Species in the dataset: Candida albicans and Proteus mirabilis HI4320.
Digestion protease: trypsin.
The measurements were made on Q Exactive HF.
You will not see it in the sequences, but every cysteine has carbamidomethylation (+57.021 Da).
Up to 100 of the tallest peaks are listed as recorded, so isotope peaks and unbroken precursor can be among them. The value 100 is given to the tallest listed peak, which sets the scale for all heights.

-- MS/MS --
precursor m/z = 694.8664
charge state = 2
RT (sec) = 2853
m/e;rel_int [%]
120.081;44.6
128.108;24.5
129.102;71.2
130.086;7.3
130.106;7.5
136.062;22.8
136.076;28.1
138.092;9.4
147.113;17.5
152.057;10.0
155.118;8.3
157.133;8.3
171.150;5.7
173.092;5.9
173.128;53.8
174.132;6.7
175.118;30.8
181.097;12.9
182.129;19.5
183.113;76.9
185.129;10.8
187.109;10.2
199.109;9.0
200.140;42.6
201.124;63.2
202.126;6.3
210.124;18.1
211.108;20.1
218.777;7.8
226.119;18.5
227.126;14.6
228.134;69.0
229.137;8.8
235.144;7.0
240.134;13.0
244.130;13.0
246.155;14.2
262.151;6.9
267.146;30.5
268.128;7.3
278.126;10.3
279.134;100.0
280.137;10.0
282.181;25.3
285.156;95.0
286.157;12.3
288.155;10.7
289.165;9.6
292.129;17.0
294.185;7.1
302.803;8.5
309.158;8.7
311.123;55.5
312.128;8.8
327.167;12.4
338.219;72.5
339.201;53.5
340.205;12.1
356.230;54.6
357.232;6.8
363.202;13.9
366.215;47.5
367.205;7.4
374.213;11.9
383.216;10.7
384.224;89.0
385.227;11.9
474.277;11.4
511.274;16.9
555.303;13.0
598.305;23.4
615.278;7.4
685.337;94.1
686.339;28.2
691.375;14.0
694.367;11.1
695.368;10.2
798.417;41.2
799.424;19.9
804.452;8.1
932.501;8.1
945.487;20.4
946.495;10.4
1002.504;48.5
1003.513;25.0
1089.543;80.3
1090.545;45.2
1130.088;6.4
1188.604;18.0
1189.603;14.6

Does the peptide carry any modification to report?
The answer is no.

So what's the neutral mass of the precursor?
The neutral mass is 1387.718 Da, from (m/z − 1.00728) × 2.

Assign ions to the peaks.
y1 (175.118) | y2 (246.155) | y3 (374.213) | y4 (511.274) | y5 (598.305) | y6 (685.337) | y7 (798.417) | y8 (945.487) | y9 (1002.504) | y10 (1089.543) | y11 (1188.604) | b2 (201.124) | b2-H2O (183.113) | b3-H2O (282.181) | a2 (173.128) | int VSG-H2O (226.119) | int VSG (244.130) | int TVS (288.155) | int SGF (292.129) | int SSH (312.128) | immonium F (120.081) | a2 M+1 (174.132) | b2 M+1 (202.126) | y6 M+1 (686.339) | y7 M+1 (799.424) | y8 M+1 (946.495) | y9 M+1 (1003.513) | y10 M+1 (1090.545) | y11 M+1 (1189.603)

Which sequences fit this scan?
VTVSGFISSHQAR - 0.99

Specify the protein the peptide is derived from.
Replication restart protein PriB (priB, B4F276, Proteus mirabilis), residues 73 to 85.